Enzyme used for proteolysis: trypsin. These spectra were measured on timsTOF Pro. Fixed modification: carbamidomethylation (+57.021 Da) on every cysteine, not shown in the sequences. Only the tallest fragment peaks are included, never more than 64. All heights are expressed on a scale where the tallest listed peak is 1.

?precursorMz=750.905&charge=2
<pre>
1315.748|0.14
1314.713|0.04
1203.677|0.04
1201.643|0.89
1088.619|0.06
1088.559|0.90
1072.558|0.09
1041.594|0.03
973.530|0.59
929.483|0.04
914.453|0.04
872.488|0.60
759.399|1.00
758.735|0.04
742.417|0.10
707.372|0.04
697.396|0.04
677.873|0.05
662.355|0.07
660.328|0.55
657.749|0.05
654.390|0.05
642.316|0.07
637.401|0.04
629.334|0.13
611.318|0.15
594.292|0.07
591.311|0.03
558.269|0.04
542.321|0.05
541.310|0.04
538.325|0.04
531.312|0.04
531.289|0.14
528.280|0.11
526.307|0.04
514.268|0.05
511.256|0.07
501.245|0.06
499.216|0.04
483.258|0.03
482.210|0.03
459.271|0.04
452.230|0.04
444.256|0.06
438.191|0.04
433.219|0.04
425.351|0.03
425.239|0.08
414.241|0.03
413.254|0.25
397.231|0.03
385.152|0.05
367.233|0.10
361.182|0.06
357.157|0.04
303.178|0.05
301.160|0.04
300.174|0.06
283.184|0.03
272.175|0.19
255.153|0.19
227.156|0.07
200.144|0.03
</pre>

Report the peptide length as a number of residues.
Peptide length = 13 residues.

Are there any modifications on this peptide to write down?
None.

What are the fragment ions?
y3+ = 361.182, y5+ = 531.289, y6+ = 660.328, y7+ = 759.399, y8+ = 872.488, y9+ = 973.530, y10+ = 1088.559, y11+ = 1201.643, y12+ = 1314.713, b2+ = 300.174, b3+ = 413.254, b4+ = 528.280, b5+ = 629.334, b6+ = 742.417, y5-NH3+ = 514.268, y6-H2O+ = 642.316, b5-H2O+ = 611.318, a2+ = 272.175

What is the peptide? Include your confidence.
WLLDTIVEVADAR [99%]

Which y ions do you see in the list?
y3, y5, y6, y7, y8, y9, y10, y11 and y12.

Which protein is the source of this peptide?
Vitellogenin 3, phosvitinless (vtg3, A0A8C7M1J7, Oncorhynchus mykiss), residues 364 to 376 (shared; other genes: 4).